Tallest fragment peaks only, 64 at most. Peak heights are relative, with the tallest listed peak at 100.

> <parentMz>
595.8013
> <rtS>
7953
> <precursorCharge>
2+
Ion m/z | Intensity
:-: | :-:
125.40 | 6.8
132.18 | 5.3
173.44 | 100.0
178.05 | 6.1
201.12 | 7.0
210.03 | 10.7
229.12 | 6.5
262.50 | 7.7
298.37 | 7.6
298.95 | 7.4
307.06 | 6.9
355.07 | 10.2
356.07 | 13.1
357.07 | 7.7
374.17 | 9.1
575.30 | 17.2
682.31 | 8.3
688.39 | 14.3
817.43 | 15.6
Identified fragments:
y5	575.30
y6 +L	688.39
y7 +E	817.43
b3 +[-17.0265]-QYV	374.17
Interpretation: [-17.0265]-QYVELADLEK - 0.90
Modified residues: cyclisation to pyroglutamate on the N-terminus
Calculated mass: 1189.5867 Da
Precursor mass error: +1.2 ppm
Intensity explained: 21%
Backbone bonds with an ion: 3 of 9
Source protein: Ropporin-1-like protein (Ropn1l, Q9EQ00)
Position in protein: 90-99
Protein's organism: Mus musculus
Residues whose order the peaks leave open: Q1-V3, A6-K10

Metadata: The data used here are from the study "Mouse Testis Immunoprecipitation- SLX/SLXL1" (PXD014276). This sample is of Mus musculus origin. Conditions of this sample: material: testis lysate; treatment: SLX/SLXL1 antibody immunoprecipitation. The digestion used trypsin. Dissociation method: HCD.